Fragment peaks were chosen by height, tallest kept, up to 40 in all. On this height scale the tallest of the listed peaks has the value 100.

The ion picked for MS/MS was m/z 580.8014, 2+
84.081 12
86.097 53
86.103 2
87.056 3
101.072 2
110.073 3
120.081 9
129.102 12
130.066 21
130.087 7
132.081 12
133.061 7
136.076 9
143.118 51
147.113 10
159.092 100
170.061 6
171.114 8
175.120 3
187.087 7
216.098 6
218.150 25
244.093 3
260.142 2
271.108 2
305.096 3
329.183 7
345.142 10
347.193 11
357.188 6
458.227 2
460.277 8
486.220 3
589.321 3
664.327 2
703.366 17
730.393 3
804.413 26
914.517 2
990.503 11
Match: GLWTNELEAK
Conf.: 99%
Runners-up: none found
PTMs: none; Chemical formula: C52H81N13O17; Theoretical neutral mass: 1159.5873 Da; Mass error: +0.8 ppm; Matched intensity: 80%; Cleavages seen: 8 of 9; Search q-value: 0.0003; Precursor neutral mass: 1159.588 Da; Stretches of unproven order: G1-L2
Peak identities: 84.081 = immonium K-NH3; 86.097 = immonium L/I; 87.056 = immonium N; 129.102 = y1-H2O; 130.087 = y1-NH3; 143.118 = a2; 147.113 = y1; 159.092 = immonium W; 171.114 = b2; 216.098 = internal TN; 218.150 = y2; 244.093 = internal NE; 329.183 = y3-H2O; 345.142 = internal TNE; 347.193 = y3; 357.188 = b3; 458.227 = internal TNEL; 460.277 = y4; 486.220 = internal NELE; 589.321 = y5; 703.366 = y6; 804.413 = y7; 990.503 = y8

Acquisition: The analysed material came from Sordaria macrospora. Sample conditions: genotype: wild type; medium: SWG medium. Cleavage enzyme: trypsin. Data were collected with HCD fragmentation on Q Exactive HF.